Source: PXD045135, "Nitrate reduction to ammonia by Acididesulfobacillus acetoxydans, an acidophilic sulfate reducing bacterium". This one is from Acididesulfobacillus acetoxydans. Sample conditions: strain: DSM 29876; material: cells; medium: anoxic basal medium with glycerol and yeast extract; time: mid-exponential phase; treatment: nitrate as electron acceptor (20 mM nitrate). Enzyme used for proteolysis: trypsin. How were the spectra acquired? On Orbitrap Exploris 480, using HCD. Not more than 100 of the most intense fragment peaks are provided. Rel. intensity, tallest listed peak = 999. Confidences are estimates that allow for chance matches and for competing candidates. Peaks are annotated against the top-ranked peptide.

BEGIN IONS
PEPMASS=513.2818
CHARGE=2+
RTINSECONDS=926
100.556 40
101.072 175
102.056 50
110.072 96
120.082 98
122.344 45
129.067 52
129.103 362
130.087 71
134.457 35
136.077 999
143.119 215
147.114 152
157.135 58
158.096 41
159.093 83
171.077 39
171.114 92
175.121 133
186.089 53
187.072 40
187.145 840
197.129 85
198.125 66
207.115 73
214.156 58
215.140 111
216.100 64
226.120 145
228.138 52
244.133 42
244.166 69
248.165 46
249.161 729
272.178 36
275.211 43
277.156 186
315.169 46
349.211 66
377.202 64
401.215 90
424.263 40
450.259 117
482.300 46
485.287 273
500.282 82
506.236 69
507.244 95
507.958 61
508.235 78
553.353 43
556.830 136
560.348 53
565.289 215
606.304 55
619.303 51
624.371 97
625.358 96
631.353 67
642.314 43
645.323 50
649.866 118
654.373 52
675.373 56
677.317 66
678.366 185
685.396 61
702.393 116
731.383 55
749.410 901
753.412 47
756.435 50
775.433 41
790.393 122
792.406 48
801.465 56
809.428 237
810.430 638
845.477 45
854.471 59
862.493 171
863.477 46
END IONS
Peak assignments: {"y1": 147.114, "y2": 248.165, "y3": 349.211, "y4": 450.259, "y5": 565.289, "y6": 678.366, "y7": 749.410, "y8": 862.493, "b2": 277.156, "y1-H2O": 129.103, "y1-NH3": 130.087, "y8-NH3": 845.477, "a2": 249.161, "imm(Y)": 136.077}
Putative peptide: YLAIDTTTK
ID confidence: 99%
Chemical formula: C46H76N10O16
Calculated monoisotopic mass: 1024.5441 Da
Share of listed intensity explained: 39%
Bonds covered: 8 of 8
Organism: Acididesulfobacillus acetoxydans
Neutral mass: 1024.549 Da
Residues whose order the peaks leave open: none